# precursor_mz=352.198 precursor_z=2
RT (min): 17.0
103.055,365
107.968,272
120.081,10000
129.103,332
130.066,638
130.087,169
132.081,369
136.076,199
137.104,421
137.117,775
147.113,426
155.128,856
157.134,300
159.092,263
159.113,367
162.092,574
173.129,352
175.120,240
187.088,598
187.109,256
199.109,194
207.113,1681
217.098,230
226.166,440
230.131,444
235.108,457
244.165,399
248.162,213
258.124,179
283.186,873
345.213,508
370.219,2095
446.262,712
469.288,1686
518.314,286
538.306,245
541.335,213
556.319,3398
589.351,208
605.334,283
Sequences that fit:
#1 FSVSGAK[Label:13C(6)15N(2)], probability 0.99
Molecular formula: C25[13C]6H50N6[15N]2O10; Monoisotopic mass: 702.3792 Da; Matched intensity: 72%; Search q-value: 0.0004; Residues whose order the peaks leave open: none
Identified fragments: 120.081 -> immonium F; 137.117 -> y1-H2O; 155.128 -> y1; 159.113 -> internal SV-CO; 187.109 -> internal SV; 207.113 -> a2; 217.098 -> b2-H2O; 226.166 -> y2; 235.108 -> b2; 283.186 -> y3; 370.219 -> y4; 469.288 -> y5; 538.306 -> y6-H2O; 556.319 -> y6

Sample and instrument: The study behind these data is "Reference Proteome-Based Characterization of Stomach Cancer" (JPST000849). Source organism: Homo sapiens. Sample conditions: strain: MKN-74; material: cells; health: stomach cancer; fraction: fraction 7. Digestion was done with trypsin. Data were collected with HCD fragmentation on Q Exactive.